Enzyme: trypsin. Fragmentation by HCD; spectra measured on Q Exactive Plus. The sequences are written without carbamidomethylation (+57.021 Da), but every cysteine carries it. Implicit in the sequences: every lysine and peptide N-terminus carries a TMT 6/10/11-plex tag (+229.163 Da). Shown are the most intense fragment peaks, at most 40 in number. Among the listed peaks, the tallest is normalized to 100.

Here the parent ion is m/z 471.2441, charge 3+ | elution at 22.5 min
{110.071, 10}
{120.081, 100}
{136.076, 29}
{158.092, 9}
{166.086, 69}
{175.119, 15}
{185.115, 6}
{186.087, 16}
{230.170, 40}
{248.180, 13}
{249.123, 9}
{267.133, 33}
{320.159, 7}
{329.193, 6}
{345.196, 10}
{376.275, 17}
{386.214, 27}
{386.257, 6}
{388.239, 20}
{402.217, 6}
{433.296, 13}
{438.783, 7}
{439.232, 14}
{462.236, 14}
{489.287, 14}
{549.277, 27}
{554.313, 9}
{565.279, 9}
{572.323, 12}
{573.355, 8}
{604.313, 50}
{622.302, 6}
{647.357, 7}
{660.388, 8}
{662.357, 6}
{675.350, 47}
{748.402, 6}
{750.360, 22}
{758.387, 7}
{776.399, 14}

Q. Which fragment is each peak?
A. y1+ (175.119), y3+ (329.193), y4+ (386.214), y5+ (549.277), y6+ (662.357), b1+ (345.196), b2+ (402.217), b3+ (565.279), b4+ (622.302), b5+ (750.360), y1-NH3+ (158.092), int. YGQI (462.236), Y immonium (136.076), tag ion (230.170)

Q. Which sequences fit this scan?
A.
  N(deam)GYGQIYGPGR [99%]

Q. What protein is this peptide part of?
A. Formate dehydrogenase-N subunit alpha (fdnG, A0ABX6NIA5), residues 819 to 829.

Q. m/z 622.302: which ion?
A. m/z 622.302 = b4+; the first 4 residues (NGYG), charge 1+.

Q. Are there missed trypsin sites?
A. Zero missed sites.